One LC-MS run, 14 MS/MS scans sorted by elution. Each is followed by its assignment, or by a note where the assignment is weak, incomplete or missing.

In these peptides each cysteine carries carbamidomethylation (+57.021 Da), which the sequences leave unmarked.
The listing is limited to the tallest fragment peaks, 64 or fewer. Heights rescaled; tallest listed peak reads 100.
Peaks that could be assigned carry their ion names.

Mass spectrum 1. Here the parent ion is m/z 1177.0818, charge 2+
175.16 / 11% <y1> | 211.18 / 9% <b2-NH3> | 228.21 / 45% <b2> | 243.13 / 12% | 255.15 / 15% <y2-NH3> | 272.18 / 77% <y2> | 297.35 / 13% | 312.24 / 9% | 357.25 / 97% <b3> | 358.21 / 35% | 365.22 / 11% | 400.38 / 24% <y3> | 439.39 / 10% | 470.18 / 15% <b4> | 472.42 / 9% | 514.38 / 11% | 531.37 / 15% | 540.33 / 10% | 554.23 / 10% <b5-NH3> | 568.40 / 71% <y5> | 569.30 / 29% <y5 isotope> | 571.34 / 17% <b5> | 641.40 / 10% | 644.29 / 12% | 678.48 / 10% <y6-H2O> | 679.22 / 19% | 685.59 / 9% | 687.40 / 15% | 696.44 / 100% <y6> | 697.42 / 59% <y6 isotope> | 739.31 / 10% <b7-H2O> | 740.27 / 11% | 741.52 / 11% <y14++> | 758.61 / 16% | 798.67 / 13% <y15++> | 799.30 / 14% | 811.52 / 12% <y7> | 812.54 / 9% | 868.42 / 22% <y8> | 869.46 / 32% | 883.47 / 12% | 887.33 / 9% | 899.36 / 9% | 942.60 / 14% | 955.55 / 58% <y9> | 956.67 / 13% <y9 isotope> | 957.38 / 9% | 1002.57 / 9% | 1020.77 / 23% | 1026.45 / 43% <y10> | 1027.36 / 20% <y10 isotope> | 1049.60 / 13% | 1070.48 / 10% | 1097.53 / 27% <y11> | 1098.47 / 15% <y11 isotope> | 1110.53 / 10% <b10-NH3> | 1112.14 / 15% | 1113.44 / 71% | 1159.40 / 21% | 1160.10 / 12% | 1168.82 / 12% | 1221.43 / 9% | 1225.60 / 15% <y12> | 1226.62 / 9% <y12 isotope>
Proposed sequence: VQEITADNKQQAASGDQPAQPR via the M+1 peak
Probability: 0.98
Other possibilities: none in contention
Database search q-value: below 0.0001

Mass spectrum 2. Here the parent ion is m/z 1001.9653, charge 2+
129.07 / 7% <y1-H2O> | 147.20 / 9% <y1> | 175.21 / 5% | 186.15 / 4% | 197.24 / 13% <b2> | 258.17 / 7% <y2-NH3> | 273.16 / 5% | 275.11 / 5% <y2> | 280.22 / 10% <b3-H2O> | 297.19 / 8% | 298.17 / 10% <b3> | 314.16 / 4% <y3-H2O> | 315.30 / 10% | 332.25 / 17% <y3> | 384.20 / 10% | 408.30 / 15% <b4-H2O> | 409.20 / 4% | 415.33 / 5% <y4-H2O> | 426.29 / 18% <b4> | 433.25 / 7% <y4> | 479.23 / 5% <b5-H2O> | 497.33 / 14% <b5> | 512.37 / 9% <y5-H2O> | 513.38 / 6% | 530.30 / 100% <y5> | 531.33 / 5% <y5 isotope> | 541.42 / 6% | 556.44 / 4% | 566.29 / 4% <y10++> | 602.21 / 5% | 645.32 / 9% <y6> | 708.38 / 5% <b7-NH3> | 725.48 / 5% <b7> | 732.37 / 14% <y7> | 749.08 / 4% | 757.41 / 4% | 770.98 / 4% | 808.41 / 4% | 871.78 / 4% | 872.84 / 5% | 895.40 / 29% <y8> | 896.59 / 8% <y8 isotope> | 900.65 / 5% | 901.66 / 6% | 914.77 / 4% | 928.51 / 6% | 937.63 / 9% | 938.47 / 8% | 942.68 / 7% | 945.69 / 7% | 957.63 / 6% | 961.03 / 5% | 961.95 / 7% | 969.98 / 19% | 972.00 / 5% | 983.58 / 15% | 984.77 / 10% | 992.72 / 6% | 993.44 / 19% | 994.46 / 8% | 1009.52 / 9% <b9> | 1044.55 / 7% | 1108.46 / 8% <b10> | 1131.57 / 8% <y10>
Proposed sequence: [Delta:H(2)C(2)]-LGTQANNM[Oxidation]HVYSDPTGQK
Probability: 0.85
Other possibilities: other - 0.15
Precursor mass error: -2.7 ppm | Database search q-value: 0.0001

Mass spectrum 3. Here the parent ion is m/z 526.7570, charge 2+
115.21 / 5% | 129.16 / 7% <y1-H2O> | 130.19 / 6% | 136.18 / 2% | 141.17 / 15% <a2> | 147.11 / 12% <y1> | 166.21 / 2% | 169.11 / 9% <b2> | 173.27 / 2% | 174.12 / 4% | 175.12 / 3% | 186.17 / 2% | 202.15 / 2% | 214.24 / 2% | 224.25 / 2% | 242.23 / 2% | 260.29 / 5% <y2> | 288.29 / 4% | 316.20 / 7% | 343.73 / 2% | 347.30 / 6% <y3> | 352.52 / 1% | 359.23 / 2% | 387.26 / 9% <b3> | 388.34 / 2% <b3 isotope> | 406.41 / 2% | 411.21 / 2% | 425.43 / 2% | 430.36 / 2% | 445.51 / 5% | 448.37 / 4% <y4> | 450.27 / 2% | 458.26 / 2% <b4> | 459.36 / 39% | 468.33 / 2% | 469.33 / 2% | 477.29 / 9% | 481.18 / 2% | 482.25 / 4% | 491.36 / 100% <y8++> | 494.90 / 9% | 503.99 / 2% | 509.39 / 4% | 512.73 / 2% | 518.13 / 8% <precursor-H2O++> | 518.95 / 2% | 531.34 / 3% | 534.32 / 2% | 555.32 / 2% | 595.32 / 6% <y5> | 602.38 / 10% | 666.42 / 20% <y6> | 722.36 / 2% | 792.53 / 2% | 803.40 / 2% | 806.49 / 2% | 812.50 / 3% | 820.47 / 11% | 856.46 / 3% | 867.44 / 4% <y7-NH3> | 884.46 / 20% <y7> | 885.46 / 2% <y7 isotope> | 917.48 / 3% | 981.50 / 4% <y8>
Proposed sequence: APW[Dioxidation]AM[Oxidation]TSLK
Probability: 0.90
Other possibilities: none in contention
Precursor mass error: -1.3 ppm | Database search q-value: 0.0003

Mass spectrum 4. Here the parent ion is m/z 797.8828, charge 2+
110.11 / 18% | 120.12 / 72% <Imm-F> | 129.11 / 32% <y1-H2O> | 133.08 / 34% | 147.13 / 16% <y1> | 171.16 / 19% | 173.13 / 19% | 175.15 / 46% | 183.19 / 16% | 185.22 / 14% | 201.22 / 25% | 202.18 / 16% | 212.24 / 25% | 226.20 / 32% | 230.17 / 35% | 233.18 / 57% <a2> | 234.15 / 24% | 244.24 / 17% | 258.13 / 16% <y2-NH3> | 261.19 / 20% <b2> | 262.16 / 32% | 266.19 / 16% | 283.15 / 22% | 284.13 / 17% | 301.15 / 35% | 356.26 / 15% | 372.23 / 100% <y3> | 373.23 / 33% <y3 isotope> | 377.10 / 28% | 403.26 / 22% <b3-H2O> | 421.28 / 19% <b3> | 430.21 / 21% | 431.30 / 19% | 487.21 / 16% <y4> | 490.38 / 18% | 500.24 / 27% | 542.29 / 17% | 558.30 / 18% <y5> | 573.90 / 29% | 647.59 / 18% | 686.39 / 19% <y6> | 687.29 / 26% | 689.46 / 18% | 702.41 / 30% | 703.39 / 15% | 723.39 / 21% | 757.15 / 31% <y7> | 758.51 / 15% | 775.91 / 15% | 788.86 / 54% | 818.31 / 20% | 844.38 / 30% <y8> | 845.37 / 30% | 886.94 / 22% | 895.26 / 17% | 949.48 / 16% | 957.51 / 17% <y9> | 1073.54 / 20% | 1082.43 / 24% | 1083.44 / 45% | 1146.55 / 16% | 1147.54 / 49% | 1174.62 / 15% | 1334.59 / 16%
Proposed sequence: LFCTDLSAQADPQK via the M+1 peak
Probability: 0.98
Other possibilities: none in contention
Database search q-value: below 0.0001

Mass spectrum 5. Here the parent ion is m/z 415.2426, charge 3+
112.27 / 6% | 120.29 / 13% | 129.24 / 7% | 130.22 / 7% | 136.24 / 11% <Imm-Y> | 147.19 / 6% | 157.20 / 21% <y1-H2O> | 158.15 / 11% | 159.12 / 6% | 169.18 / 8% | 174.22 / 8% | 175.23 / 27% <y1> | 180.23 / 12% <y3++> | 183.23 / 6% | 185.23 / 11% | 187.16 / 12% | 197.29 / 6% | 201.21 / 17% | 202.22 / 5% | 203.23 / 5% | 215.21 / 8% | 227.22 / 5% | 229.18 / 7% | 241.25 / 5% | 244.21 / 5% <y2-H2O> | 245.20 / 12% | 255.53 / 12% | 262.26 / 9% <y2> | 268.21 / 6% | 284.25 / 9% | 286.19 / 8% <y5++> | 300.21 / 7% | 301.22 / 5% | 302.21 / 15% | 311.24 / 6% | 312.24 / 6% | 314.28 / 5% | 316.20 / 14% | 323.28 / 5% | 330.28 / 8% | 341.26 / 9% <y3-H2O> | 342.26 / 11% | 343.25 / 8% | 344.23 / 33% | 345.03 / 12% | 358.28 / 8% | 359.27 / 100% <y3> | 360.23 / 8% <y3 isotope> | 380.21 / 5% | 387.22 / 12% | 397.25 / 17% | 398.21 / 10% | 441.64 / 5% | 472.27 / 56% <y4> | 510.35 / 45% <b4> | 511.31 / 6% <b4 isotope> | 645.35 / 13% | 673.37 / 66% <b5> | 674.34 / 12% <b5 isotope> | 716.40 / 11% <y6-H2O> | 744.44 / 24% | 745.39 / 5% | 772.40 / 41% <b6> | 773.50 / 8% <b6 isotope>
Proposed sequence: [Delta:H(2)C(2)]-VRLDYVIPSR
Probability: 0.75
Other possibilities: other - 0.25

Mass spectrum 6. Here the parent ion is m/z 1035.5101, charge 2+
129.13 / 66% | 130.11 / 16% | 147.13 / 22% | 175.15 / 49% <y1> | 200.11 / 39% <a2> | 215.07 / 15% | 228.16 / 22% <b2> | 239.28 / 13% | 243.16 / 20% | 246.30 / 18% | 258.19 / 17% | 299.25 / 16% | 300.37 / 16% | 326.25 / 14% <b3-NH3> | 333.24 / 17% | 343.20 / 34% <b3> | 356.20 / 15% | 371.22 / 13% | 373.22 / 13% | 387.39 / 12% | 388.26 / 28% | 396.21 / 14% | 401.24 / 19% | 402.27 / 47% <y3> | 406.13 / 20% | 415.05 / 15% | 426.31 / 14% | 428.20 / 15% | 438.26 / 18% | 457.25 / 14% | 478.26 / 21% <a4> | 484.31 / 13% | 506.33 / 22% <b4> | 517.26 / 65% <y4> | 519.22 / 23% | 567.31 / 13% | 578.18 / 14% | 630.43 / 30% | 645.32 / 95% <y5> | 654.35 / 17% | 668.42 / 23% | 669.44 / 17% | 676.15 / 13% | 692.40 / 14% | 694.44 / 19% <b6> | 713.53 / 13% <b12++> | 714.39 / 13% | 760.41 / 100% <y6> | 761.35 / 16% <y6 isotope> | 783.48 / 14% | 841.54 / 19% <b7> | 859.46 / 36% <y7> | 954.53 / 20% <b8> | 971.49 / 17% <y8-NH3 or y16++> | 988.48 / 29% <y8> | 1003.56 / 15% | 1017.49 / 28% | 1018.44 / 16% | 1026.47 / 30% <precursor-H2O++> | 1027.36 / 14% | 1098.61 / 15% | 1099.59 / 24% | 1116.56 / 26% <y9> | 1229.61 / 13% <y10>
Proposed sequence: KVDYSTFLQEVN[Deamidated]QDQVR
Probability: 0.90
Other possibilities: KVDYSTFLQEVNQ[Deamidated]DQVR - 0.05
Too few site-determining ions to place the modification firmly.
Precursor mass error: -0.4 ppm | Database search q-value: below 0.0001

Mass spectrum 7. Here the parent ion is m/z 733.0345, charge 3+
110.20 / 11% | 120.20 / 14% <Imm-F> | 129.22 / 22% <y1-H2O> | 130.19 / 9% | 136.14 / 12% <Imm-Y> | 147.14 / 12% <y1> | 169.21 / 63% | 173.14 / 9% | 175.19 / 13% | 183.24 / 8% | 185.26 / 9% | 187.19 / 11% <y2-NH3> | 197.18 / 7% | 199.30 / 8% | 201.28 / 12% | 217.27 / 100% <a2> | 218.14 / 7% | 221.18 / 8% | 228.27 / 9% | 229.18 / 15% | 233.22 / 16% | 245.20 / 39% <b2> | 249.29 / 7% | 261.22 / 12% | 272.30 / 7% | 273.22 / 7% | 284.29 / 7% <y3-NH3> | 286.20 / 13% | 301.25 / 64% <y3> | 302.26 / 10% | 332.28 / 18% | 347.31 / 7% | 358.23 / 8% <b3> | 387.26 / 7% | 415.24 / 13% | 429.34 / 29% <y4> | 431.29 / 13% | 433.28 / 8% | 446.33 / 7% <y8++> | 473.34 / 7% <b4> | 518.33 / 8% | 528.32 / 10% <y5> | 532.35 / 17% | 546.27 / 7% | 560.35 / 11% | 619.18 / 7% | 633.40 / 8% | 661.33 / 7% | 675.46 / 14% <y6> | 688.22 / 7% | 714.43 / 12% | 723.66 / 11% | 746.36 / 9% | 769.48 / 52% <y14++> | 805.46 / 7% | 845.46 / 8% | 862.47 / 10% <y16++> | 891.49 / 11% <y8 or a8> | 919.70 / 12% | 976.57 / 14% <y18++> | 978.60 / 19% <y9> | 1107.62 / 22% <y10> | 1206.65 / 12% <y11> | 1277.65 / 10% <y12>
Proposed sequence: IMLDGEPYAVESSEFVKPGK via the M+1 peak
Probability: 0.99
Other possibilities: none in contention
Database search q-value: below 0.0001

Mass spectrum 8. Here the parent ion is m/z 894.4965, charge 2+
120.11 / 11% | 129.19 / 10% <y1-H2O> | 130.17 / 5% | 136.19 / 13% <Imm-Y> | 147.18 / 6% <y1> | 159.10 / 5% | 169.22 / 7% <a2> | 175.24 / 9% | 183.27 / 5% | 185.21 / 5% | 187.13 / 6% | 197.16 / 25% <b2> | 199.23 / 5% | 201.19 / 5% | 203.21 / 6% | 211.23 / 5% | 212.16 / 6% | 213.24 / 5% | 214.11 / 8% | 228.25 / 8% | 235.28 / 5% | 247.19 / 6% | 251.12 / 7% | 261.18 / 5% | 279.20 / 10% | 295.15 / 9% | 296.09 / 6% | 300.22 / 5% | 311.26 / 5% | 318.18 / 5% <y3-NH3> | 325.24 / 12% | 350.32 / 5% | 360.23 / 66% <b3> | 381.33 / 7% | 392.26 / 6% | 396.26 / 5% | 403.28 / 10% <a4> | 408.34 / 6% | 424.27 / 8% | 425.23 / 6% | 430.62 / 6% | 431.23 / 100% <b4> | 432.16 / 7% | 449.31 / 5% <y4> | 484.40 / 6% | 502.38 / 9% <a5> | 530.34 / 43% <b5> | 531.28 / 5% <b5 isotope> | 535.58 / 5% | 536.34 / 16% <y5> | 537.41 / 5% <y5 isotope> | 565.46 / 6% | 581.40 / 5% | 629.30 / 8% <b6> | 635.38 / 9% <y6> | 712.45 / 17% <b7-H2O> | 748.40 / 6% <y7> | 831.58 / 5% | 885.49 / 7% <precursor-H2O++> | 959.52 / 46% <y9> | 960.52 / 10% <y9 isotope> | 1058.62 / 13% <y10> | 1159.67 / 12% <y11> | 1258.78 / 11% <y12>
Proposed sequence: [Delta:H(2)C(2)]-LGYAVVTVPNIVSNTSK
Probability: 0.90
Other possibilities: none in contention
Precursor mass error: -2.5 ppm | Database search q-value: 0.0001

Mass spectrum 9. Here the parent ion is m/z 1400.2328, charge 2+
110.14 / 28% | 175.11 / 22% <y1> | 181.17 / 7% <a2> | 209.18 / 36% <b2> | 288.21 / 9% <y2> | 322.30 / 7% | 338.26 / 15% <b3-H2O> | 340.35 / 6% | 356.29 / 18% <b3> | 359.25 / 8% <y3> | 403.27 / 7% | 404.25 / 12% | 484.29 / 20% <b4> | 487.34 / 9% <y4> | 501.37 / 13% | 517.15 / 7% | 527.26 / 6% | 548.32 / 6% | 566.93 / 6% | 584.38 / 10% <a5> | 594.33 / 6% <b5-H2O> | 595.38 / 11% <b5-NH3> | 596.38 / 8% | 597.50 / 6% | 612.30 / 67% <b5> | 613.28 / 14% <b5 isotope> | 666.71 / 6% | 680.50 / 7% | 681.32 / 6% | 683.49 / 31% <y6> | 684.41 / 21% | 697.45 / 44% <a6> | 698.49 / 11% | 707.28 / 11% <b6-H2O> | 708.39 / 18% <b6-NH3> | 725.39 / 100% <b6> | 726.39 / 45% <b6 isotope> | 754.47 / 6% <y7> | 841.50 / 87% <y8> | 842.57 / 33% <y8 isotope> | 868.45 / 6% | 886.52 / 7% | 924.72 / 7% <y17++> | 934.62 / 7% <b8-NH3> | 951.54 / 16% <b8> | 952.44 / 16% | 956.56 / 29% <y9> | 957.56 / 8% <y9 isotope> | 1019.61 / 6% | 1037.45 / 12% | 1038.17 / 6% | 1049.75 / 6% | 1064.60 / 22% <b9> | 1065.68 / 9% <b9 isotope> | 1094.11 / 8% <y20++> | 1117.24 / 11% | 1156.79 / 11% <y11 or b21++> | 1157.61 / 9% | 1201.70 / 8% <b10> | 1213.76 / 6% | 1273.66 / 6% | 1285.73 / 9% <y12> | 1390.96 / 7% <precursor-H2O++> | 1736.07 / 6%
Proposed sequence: HAFQQLPELHAQLETVDSAPVQALR via the M+1 peak
Probability: 0.99
Other possibilities: none in contention
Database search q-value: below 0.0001

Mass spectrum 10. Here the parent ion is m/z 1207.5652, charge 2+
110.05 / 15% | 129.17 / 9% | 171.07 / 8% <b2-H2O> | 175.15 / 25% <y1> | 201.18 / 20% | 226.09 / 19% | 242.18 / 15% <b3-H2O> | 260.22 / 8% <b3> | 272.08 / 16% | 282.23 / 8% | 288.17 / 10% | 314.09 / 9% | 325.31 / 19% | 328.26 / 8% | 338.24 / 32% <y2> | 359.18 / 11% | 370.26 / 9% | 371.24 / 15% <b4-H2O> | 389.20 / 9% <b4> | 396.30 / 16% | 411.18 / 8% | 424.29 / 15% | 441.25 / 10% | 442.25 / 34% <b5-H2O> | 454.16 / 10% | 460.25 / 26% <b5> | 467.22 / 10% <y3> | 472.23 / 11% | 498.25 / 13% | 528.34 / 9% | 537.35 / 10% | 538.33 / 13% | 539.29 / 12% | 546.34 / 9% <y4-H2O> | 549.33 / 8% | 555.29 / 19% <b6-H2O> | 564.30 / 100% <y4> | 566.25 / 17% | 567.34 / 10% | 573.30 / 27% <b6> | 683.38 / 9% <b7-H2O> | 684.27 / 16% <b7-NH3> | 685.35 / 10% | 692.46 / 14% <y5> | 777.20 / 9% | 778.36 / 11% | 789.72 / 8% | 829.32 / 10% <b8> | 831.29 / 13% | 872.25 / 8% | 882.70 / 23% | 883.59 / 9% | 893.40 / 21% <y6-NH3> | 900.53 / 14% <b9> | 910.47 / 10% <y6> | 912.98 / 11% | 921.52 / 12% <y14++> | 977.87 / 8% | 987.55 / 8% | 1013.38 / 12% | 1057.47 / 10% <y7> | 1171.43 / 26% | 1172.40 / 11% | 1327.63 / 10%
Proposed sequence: TSAEALQQAIDDNFW[Dioxidation]KPEYR
Probability: 0.90
Other possibilities: none in contention
Precursor mass error: -1.1 ppm | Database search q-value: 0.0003

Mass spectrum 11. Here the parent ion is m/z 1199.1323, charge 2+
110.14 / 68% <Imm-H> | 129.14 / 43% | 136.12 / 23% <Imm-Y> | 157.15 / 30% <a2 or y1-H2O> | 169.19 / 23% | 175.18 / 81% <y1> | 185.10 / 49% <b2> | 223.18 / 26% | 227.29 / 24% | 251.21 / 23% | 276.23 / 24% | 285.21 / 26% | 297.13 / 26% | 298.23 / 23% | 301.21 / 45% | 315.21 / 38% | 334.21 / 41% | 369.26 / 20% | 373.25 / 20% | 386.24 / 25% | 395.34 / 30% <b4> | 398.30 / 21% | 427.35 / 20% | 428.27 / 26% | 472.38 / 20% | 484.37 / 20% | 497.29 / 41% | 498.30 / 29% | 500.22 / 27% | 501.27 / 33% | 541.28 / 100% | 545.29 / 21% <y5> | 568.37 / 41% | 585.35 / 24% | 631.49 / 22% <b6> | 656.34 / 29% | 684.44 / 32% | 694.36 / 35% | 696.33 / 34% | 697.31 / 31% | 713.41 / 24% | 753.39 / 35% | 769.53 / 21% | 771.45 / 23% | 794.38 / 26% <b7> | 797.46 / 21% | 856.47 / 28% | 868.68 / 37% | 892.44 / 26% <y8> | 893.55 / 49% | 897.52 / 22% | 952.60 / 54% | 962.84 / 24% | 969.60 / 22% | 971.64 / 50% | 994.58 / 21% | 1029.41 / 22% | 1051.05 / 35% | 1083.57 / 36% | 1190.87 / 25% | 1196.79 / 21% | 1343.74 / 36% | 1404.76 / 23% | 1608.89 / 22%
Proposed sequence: AIIPVHYAGAPADLDAIYALGER via the M+1 peak
Probability: 0.30
Other possibilities: AIIPVHYAGAPADLDALYALGER via the M+1 peak - 0.30; DISRLLAM[Oxidation]LYCQRCIVLTR - 0.20; other - 0.20

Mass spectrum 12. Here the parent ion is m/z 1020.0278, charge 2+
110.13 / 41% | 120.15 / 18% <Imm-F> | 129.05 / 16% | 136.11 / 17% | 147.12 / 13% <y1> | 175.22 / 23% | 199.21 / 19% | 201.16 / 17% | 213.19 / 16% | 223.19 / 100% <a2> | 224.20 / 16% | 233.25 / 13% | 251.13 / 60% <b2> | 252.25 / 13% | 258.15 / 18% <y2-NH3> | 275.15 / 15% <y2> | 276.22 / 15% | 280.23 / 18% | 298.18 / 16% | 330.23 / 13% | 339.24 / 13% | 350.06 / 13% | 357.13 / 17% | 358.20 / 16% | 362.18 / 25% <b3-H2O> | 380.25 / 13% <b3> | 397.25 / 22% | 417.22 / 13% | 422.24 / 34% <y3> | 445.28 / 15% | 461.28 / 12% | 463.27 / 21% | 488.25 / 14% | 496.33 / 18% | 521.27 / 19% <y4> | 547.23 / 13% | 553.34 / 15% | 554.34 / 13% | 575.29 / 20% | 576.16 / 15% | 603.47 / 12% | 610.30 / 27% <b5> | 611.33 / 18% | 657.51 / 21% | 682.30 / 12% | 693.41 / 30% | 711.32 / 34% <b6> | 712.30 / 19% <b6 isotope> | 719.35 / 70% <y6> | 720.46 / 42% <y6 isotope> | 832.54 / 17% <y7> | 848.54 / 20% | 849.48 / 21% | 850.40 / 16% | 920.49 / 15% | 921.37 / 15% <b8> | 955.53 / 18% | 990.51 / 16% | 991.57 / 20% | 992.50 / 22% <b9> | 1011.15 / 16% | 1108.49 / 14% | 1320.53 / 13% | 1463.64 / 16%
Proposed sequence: HIEDDTPLADVLPTVFQK via the M+1 peak
Probability: 0.99
Other possibilities: none in contention
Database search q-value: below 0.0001

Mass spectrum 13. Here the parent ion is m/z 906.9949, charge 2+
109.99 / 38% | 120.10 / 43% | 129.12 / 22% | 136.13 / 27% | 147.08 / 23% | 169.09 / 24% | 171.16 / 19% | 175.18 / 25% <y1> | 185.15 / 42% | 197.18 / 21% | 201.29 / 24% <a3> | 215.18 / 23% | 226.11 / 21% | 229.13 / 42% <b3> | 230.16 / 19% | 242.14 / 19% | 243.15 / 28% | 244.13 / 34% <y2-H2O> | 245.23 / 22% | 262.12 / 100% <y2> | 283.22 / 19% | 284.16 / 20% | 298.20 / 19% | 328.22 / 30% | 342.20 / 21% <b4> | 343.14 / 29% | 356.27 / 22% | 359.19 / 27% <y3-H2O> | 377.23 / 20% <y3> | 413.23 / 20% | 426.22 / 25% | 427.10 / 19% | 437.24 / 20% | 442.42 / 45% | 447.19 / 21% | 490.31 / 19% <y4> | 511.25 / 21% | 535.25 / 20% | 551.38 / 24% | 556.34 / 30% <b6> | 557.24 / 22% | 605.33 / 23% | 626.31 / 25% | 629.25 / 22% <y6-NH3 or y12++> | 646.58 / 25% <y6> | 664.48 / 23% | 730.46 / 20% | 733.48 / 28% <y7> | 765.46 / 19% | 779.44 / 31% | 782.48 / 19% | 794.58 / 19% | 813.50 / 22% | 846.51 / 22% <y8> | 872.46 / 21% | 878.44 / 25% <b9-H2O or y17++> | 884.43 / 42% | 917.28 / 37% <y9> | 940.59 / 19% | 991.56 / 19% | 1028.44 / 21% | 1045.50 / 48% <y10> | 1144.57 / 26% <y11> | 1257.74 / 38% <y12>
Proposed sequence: GGNIDVLVQALSGVLN[Deamidated]SR
Probability: 0.99
Other possibilities: none in contention
Precursor mass error: +0.6 ppm | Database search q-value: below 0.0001

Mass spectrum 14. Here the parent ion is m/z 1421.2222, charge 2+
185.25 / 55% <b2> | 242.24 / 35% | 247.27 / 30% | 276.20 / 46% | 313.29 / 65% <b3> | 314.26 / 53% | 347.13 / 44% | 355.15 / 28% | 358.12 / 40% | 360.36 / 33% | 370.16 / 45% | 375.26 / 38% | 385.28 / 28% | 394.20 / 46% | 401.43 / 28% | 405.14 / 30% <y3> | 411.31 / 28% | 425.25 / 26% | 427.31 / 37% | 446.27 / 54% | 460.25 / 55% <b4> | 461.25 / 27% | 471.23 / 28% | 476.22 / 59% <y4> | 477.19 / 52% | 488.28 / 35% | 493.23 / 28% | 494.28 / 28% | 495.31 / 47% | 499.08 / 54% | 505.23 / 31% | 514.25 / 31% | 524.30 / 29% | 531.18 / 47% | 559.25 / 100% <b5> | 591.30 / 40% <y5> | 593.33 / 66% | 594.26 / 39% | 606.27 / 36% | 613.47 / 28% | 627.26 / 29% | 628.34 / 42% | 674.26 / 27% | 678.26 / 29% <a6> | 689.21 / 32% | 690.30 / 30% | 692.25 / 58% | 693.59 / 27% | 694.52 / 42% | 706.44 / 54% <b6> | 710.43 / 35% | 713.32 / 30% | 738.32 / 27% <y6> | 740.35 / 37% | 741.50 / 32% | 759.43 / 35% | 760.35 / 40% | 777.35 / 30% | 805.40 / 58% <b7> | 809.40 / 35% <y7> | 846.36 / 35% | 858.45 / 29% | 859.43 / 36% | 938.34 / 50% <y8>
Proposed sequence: IAQM[Oxidation]VFVPVVQAEFNLVEAFDATER via the M+2 peak
Probability: 0.98
Other possibilities: none in contention
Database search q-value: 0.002

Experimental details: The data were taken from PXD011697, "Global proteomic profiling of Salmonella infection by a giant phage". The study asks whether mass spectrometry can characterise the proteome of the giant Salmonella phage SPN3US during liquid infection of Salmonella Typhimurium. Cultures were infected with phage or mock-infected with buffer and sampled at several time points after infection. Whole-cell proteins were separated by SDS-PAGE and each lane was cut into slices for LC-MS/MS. The digestion used trypsin. Source instrument: Orbitrap Fusion Lumos. Fragment masses are of low resolution, good to about 0.5 m/z.